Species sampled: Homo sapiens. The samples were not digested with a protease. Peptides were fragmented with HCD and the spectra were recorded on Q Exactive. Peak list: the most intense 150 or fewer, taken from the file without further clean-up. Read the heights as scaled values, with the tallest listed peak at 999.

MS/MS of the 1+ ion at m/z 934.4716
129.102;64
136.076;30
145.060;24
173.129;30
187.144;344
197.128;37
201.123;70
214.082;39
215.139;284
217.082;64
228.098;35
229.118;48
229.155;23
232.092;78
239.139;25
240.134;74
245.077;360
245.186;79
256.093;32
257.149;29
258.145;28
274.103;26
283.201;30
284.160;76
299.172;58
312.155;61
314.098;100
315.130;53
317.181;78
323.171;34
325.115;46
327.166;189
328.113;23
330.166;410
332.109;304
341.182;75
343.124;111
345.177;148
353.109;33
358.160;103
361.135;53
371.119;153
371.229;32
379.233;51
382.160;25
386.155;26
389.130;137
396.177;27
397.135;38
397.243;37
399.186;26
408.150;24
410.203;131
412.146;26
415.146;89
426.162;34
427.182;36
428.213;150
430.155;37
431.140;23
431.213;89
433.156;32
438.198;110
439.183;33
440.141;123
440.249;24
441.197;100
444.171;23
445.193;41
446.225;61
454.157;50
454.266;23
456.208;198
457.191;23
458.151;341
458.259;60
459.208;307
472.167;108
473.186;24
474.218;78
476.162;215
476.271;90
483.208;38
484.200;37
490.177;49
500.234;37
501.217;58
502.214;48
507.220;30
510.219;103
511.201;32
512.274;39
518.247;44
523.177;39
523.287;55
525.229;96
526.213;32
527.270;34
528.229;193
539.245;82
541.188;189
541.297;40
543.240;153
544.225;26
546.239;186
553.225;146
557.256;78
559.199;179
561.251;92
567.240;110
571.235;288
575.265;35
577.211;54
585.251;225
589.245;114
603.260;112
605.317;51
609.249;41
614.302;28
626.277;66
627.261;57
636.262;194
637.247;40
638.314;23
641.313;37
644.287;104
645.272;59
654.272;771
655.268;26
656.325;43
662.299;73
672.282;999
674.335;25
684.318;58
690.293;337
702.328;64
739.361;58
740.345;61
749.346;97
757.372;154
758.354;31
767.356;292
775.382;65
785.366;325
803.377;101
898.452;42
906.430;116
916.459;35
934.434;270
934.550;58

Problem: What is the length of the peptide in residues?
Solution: It contains 9 residues.

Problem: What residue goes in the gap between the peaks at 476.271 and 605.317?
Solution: The step is 129.046; glutamate (E) has residue mass 129.043 and matches it.

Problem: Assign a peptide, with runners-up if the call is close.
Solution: TIDESGSIL
Confidence in the match: very high, 99%

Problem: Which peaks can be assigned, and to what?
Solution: y2 (245.186); y5 (476.271); y6 (605.317); b2 (215.139); b3 (330.166); b4 (459.208); b5 (546.239); b6 (603.260); b7 (690.293); b8 (803.377); y4-H2O (371.229); y5-H2O (458.259); y7-H2O (702.328); b4-H2O (441.197); b5-H2O (528.229); b6-H2O (585.251); b7-H2O (672.282); b8-H2O (785.366); a2 (187.144); a4 (431.213); a5 (518.247); a6 (575.265); a7 (662.299); a8 (775.382); p-H2O (916.459); internal SGS-H2O (214.082); internal SGS (232.092); internal GSI-H2O (240.134); internal ESG-H2O (256.093); internal GSI (258.145); internal ESG (274.103); internal DES-H2O (314.098); internal DES (332.109); internal SGSI (345.177); internal IDE (358.160); internal ESGS (361.135); internal DESG (389.130); internal IDES (445.193)

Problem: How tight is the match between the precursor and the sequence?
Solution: The mass error is -1.3 ppm, as the calculated m/z is 934.4728.

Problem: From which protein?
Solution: Rac GTPase-activating protein 1 (RACGAP1, Q9H0H5), residues 145 to 153.